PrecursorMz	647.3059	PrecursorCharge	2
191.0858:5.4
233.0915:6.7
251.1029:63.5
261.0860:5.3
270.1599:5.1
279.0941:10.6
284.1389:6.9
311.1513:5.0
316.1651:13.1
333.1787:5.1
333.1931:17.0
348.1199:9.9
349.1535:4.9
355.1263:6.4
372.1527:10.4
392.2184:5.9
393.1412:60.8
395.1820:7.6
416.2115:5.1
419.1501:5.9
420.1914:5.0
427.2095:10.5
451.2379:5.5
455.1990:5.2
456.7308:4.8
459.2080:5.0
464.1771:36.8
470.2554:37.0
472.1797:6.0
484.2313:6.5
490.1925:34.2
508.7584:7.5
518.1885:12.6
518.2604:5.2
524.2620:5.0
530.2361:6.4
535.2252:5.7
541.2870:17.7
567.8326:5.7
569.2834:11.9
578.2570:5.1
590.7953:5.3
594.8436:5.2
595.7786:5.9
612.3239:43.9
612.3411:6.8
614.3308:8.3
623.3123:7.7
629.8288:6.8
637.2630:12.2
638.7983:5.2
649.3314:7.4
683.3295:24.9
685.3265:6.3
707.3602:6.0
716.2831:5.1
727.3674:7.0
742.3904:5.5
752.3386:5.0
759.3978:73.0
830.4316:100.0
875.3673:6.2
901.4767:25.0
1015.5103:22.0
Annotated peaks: 333.1931 (y2), 470.2554 (y3), 541.2870 (y4), 612.3239 (y5), 759.3978 (y6), 830.4316 (y7), 901.4767 (y8), 451.2379 (y8++), 1015.5103 (y9), 279.0941 (b2), 393.1412 (b3), 464.1771 (b4), 535.2252 (b5), 316.1651 (y2-NH3), 524.2620 (y4-NH3), 261.0860 (b2-H2O), 518.1885 (b5-NH3), 251.1029 (a2), 638.7983 (p-NH3++), 349.1535 (internal YNA), 395.1820 (internal AHW), 420.1914 (internal YNAA), 427.2095 (internal FAAH)
Best candidate: DYNAAFAAHWK, almost certain, 99%
Formula: C61H80N16O16; Theoretical neutral mass: 1292.5938 Da; Matched intensity: 65%; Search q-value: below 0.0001; Taxon: Brucella abortus; Precursor neutral mass: 1292.597 Da; Stretches of unproven order: D1-Y2, W10-K11

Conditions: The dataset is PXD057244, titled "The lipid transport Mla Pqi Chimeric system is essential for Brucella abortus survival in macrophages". Sample from Brucella abortus. The study characterises Mpc, a lipid transport complex with homology to the Mla and Pqi systems, in Brucella abortus, looking at its roles in envelope stress tolerance, macrophage survival and outer membrane vesicle lipid composition. This proteomics dataset is a Strep-tag pull-down of MpcA from a strain carrying chromosomal MpcA-StrepTag, used to identify its interaction partners. Experimental condition: material: cell lysate; extract: Strep-tag affinity pull-down of MpcA (MagStrep XT beads). Peptides were generated by digestion with trypsin. Data were collected on timsTOF Pro.